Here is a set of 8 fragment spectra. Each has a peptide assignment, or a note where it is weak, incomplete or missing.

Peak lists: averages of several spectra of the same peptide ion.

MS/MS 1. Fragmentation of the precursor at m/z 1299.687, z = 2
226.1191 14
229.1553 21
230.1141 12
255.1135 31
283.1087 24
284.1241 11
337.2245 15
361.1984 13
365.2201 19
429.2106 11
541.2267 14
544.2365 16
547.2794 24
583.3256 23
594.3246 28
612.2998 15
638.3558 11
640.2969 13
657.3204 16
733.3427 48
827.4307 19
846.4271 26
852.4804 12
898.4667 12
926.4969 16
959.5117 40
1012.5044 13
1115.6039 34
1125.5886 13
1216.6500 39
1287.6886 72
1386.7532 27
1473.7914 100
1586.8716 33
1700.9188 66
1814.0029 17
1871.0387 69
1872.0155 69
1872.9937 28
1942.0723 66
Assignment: IDGTGNVAGLNISVATGVLLGEWWR
Estimated confidence: 99%
Mods: none
Formula: C117H184N32O35
Calculated monoisotopic mass: 2597.3602 Da
Species: Escherichia coli
Order taken from the database: I1-V7, G17-V18, G21-E22, W24-R25
Identified fragments: 230.11 int. ATG; 361.20 y(2)+; 541.23 b(6)-NH3+; 547.28 y(3)+; 640.30 b(7)-NH3+; 657.32 b(7)+; 733.34 y(5)+; 846.43 y(6)+; 898.47 b(10)+; 959.51 y(7)+; 1012.50 b(11)+; 1115.60 y(9)+; 1125.59 b(12)+; 1216.65 y(10)+; 1287.69 y(11)+; 1386.75 y(12)+; 1473.79 y(13)+; 1586.87 y(14)+; 1700.92 y(15)+; 1814.00 y(16)+; 1871.04 y(17)+; 1872.02 y(17)+ iso1; 1872.99 y(17)+ iso2; 1942.07 y(18)+

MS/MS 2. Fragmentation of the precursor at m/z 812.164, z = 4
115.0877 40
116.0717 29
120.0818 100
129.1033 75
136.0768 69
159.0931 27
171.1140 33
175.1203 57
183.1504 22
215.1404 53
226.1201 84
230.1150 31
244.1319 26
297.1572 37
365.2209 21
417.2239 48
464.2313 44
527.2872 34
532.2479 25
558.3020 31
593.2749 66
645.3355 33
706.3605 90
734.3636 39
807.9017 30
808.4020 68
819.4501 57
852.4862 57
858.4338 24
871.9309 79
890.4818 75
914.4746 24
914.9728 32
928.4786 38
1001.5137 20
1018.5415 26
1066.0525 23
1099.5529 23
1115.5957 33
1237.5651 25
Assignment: IGVN(deam)AGSLEKDLQEKYGEPTPQALLESAMR
Estimated confidence: 90%
Mods: deamidation on N4
Formula: C140H229N37O49S
Calculated monoisotopic mass: 3244.6286 Da
Species: Escherichia coli
Order taken from the database: I1-G2, V3-T20, S27-M29
Identified fragments: 136.08 imm. Y; 171.11 b(2)+; 175.12 y(1)+; 297.16 int. PQA; 464.23 y(4)+; 558.30 y(10)++; 593.27 y(5)+; 706.36 y(6)+; 819.45 y(7)+; 890.48 y(8)+; 1001.51 y(9)-NH3+; 1018.54 y(9)+; 1115.60 y(10)+

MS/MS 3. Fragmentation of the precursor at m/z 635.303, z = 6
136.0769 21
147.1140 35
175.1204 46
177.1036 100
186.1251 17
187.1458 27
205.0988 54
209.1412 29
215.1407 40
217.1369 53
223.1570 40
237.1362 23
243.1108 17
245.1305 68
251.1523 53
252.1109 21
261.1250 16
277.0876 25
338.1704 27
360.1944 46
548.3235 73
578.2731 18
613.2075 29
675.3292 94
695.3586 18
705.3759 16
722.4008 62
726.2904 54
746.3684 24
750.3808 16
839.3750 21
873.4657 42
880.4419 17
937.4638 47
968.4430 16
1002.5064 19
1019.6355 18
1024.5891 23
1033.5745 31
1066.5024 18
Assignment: ITGIKAPEFTPSQTEEGDLHYGHGEAGTHAPGMSQR
Estimated confidence: 60%
Not ruled out: other, probability 40%
Identified fragments: 136.08 imm. Y; 175.12 y(1)+; 187.15 a(2)+; 215.14 b(2)+; 252.11 int. GHG; 338.17 y(6)++; 578.27 y(5)+; 675.33 y(6)+; 746.37 y(7)+

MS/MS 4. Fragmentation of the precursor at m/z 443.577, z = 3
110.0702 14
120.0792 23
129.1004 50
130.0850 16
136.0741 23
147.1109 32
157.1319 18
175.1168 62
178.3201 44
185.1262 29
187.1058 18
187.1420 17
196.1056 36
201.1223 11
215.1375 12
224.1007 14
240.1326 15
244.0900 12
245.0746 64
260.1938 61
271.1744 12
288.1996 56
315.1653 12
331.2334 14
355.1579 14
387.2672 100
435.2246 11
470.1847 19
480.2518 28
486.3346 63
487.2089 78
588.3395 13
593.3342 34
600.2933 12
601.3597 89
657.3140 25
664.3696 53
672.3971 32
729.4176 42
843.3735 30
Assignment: KENN(deam)LGADVVLR
Estimated confidence: 70%
Not ruled out: KEN(deam)NLGADVVLR, probability 30%
Species: Escherichia coli
Identified fragments, taking the likeliest candidate: 175.12 y(1)+; 240.13 b(2)-H2O+; 244.09 int. EN; 271.17 y(2)-NH3+; 288.20 y(2)+; 355.16 b(3)-NH3+; 387.27 y(3)+; 470.18 b(4)-NH3+; 486.33 y(4)+; 487.21 b(4)+; 600.29 b(5)+; 601.36 y(5)+; 657.31 b(6)+; 672.40 y(6)+; 729.42 y(7)+; 843.37 b(8)+

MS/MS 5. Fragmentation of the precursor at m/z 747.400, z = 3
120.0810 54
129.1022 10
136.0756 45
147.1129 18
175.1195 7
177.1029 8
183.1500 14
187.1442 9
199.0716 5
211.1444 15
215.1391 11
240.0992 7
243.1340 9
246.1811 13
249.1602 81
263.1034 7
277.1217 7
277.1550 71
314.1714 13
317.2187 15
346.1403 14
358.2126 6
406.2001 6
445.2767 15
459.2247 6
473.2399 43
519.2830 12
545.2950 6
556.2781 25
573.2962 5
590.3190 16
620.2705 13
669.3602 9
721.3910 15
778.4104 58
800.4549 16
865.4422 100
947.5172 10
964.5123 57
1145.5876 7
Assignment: IYIEAPLFDTLVSGFEQAVK
Estimated confidence: 99%
Mods: none
Formula: C106H162N22O31
Calculated monoisotopic mass: 2239.1776 Da
Species: Escherichia coli
Order taken from the database: I1-Y2, I3-E4, P6-L7, D9-L11, F15-E16
Identified fragments: 120.08 imm. F; 129.10 y(1)-H2O+; 136.08 imm. Y; 147.11 y(1)+; 183.15 int. PL-CO; 187.14 int. TL-CO; 211.14 int. PL; 215.14 int. TL; 243.13 int. IE; 246.18 y(2)+; 249.16 a(2)+; 263.10 int. FD; 277.12 int. FE; 277.16 b(2)+; 314.17 int. IEA; 317.22 y(3)+; 358.21 int. PLF; 406.20 int. YIE; 445.28 y(4)+; 473.24 int. PLFD; 519.28 b(4)+; 590.32 b(5)+; 669.36 b(6)-H2O+; 721.39 y(6)+; 778.41 y(7)+; 800.45 b(7)+; 865.44 y(8)+; 947.52 b(8)+; 964.51 y(9)+; 1145.59 b(10)-H2O+

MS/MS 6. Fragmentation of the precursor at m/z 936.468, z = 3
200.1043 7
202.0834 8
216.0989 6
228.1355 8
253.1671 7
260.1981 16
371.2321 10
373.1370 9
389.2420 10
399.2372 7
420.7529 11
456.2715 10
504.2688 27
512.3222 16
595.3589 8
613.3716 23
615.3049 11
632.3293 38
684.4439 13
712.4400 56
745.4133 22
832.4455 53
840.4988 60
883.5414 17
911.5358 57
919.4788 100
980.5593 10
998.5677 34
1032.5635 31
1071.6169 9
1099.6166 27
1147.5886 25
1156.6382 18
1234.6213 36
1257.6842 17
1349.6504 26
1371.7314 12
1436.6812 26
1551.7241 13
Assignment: IRELTVQASTGTNSDSDLSSIQDEIK
Estimated confidence: 99%
Mods: none
Formula: C115H195N33O48
Calculated monoisotopic mass: 2806.3832 Da
Order taken from the database: I1-E3, I25-K26
Identified fragments: 200.10 int. QA; 202.08 int. NS; 216.10 int. TN; 228.14 int. VQ; 253.17 b(2)-NH3+; 260.20 y(2)+; 371.23 y(3)-H2O+; 373.14 int. QDE; 389.24 y(3)+; 399.24 b(3)+; 420.75 b(7)++; 456.27 b(8)++; 504.27 y(4)+; 512.32 b(4)+; 595.36 b(5)-H2O+; 613.37 b(5)+; 615.30 y(5)-NH3+; 632.33 y(5)+; 684.44 a(6)+; 712.44 b(6)+; 745.41 y(6)+; 832.45 y(7)+; 840.50 b(7)+; 883.54 a(8)+; 911.54 b(8)+; 919.48 y(8)+; 980.56 b(9)-H2O+; 998.57 b(9)+; 1032.56 y(9)+; 1071.62 a(10)+; 1099.62 b(10)+; 1147.59 y(10)+; 1156.64 b(11)+; 1234.62 y(11)+; 1257.68 b(12)+; 1349.65 y(12)+; 1371.73 b(13)+; 1436.68 y(13)+

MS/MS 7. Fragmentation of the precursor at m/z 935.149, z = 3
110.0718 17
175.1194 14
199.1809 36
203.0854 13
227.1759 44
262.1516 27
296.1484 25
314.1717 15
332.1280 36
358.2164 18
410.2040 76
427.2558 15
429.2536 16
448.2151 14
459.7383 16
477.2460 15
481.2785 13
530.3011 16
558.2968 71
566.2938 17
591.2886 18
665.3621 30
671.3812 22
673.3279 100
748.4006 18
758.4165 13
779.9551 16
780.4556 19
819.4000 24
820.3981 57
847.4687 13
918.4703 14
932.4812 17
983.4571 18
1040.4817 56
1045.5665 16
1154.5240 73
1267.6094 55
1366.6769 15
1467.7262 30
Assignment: IIMAEIPSPLGN(deam)VTVINGYFPQGESR
Estimated confidence: 99%
Mods: deamidation on N12
Formula: C126H199N31O39S
Calculated monoisotopic mass: 2802.4262 Da
Order taken from the database: P7-V13, P21-Q22, G23-E24
Identified fragments: 175.12 y(1)+; 199.18 a(2)+; 203.09 int. MA; 227.18 b(2)+; 262.15 y(2)+; 314.17 int. AEI; 332.13 int. MAE; 358.22 b(3)+; 429.25 b(4)+; 448.22 y(4)+; 530.30 a(5)+; 558.30 b(5)+; 671.38 b(6)+; 673.33 y(6)+; 820.40 y(7)+; 983.46 y(8)+; 1040.48 y(9)+; 1154.52 y(10)+; 1267.61 y(11)+; 1366.68 y(12)+; 1467.73 y(13)+

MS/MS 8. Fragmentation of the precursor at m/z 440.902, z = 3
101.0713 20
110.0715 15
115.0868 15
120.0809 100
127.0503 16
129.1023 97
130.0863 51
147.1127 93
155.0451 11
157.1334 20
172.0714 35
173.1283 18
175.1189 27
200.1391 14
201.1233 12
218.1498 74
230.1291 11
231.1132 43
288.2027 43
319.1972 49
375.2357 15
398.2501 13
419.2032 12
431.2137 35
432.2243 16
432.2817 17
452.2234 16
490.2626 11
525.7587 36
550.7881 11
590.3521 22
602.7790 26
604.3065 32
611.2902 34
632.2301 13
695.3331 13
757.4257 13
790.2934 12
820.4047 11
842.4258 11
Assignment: IIRNTNFEDAK
Estimated confidence: 90%
Mods: none
Formula: C57H93N17O19
Calculated monoisotopic mass: 1319.6834 Da
Species: Escherichia coli
Order taken from the database: I2-D9
Identified fragments: 120.08 imm. F; 129.10 y(1)-H2O+; 130.09 y(1)-NH3+; 147.11 y(1)+; 200.14 y(2)-H2O+; 201.12 y(2)-NH3+; 218.15 y(2)+; 604.31 y(10)++; 842.43 b(7)-NH3+

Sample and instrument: The sample comes from Escherichia coli. The data were collected using HCD fragmentation.